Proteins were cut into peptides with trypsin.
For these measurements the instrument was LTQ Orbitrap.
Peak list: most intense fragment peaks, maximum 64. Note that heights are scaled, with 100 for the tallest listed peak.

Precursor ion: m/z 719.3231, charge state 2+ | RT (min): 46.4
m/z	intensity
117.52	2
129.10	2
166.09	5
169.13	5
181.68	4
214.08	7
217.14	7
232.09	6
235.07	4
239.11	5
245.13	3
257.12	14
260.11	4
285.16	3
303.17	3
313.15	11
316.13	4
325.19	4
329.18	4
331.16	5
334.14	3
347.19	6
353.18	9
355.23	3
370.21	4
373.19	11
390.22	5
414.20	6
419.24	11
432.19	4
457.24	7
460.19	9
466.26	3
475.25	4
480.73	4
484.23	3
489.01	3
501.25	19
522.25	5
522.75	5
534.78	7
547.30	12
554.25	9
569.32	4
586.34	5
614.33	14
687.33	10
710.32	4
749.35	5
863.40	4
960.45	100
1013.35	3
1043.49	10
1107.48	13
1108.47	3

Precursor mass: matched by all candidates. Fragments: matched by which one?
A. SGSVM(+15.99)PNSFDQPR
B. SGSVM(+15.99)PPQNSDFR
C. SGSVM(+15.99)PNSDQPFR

The answer is C, SGSVM(+15.99)PNSDQPFR. Per candidate, the matched b and y ions number 8 for A, 7 for B and 10 for C.

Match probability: 0.99
Identified fragments: b(3)-H2O (214.08), PF-CO internal (217.14), b(3) (232.09), PF internal (245.13), a(4) (303.17), b(4)-H2O (313.15), SVM(+15.99)-H2O internal (316.13), b(4) (331.16), SVM(+15.99) internal (334.14), QPF internal (373.19), b(5)-CH4SO (414.20), y(3) (419.24), b(5)-H2O (460.19), y(8)²⁺ (480.73), y(9)-CH4SO²⁺ (522.25), y(9)-CH4SO²⁺ isotope (522.75), y(4) (547.30), y(9)²⁺ (554.25), p-H2O²⁺ (710.32), y(6) (749.35), y(7) (863.40), y(8) (960.45), y(9)-CH4SO (1043.49), y(9) (1107.48)